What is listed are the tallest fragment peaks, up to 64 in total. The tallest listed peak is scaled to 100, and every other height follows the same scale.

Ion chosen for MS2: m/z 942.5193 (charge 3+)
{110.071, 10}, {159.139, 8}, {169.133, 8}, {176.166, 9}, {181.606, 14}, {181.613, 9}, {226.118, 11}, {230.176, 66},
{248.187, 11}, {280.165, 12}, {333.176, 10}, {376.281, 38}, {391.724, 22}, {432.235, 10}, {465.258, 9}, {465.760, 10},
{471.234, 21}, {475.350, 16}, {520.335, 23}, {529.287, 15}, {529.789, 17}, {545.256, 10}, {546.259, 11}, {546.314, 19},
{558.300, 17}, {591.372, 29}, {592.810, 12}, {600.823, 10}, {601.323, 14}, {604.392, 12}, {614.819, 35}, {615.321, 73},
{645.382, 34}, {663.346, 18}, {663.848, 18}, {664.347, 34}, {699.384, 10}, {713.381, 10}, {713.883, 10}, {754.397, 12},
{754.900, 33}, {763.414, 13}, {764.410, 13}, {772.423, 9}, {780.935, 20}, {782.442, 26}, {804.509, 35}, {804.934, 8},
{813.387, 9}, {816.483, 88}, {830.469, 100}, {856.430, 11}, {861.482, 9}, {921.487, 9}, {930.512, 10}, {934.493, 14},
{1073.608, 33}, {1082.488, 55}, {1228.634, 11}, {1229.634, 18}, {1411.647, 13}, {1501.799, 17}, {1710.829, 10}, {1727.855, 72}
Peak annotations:
y1 +K[TMT6plex] 376.281
y3 +GS 520.335
y4 +A 591.372
y6 +PQ 816.483
b3 +[TMT6plex]-SQT 546.314
b4 +V 645.382
b5 +H 782.442
b5^2 391.724
b6^2 +F 465.258
b7^2 +Q 529.287
b9 +GN 1228.634
b9^2 614.819
b10^2 +P 663.346
b12^2 +VT 763.414
b12-18^2 754.397
b12-17^2 754.900
immonium H 110.071
b6^2 M+1 465.760
b7^2 M+1 529.789
b10^2 M+1 663.848
Match: [TMT6plex]-SQTVHFQGNPVTVANSIPQAGSK[TMT6plex]
Certainty: 99%
Mods: a TMT 6/10/11-plex tag on the N-terminus and a TMT 6/10/11-plex tag on K23
Molecular formula: C118[13C]8H203N33[15N]2O38
Monoisotopic mass: 2824.5237 Da
Share of listed intensity explained: 35%
Taxon: Escherichia coli
Order not shown by the fragments: S1-T3, G8-N9, V11-T12, V13-I17, P18-Q19, G21-S22

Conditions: The biological material was derived from Escherichia coli. Experimental condition: strain: DH5-alpha; material: cell lysate digest; medium: LB broth. Peptides were produced with trypsin as the protease. Spectra from Orbitrap Fusion, fragmentation method HCD.